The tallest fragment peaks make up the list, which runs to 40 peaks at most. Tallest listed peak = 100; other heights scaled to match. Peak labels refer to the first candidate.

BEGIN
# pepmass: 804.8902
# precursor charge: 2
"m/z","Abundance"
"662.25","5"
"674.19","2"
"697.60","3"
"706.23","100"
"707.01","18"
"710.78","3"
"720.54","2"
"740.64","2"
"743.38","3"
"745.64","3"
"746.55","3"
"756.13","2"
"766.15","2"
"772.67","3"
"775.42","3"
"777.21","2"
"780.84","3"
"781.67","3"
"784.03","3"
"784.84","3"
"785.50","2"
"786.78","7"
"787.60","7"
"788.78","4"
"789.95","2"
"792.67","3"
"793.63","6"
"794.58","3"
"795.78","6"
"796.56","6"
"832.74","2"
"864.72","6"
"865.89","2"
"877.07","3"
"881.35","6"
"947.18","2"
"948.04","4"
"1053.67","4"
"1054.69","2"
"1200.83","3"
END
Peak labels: 706.23 -> y(12)²⁺
First choice: VVPIFNENDAM(+15.99)STR
Match confidence: 60%
Neutral mass: 1607.766 Da

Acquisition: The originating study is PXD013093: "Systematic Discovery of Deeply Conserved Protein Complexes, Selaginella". Sample origin: Selaginella moellendorffii. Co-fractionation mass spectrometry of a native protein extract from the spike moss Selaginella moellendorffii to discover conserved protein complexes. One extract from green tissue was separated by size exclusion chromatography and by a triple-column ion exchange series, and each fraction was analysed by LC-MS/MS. Recorded for this sample: run type: fraction series; material: green tissue; extract: native protein extract, size exclusion chromatography; fraction: SEC fraction 06. Proteins were proteolysed with trypsin. Acquisition instrument: Orbitrap Fusion Lumos. Expect fragment mass errors of up to 0.5 m/z.